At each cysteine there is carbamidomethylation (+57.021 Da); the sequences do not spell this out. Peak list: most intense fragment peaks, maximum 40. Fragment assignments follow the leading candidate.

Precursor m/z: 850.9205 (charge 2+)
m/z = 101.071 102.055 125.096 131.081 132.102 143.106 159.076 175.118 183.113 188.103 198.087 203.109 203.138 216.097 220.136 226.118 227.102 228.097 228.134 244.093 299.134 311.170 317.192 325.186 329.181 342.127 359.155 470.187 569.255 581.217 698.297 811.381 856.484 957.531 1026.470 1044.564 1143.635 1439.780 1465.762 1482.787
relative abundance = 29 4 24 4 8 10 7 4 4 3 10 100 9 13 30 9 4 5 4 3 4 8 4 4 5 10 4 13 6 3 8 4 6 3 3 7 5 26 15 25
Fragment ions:
132.102 y1
203.138 y2
329.181 b3
1026.470 b9
183.113 b2-H2O
311.170 b3-H2O
101.071 immonium Q
102.055 immonium E
Candidates, best first:
- LSQPEDQVEINTGSAL | fairly high
PTMs: none | Chemical formula: C71H117N19O29 | Calculated monoisotopic mass: 1699.8265 Da | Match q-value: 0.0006 | Protein match: Serine protease inhibitor A3L (Serpina3l, P05544) | Residues: 122-137 | Species: Rattus norvegicus | Precursor neutral mass: 1699.826 Da

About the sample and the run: Organism(s): Rattus norvegicus. The study defines the protein composition of scent marks deposited by female rats and compares it with voided urine and clitoral gland extracts to identify the tissue origin of scent proteins. Samples come from Brown Norway and Wistar Han laboratory females and from wild-caught females, and were analysed by label-free quantitative proteomics. Experimental condition: method: nanoLC-MS/MS, data-dependent acquisition, label-free. Protease used: trypsin.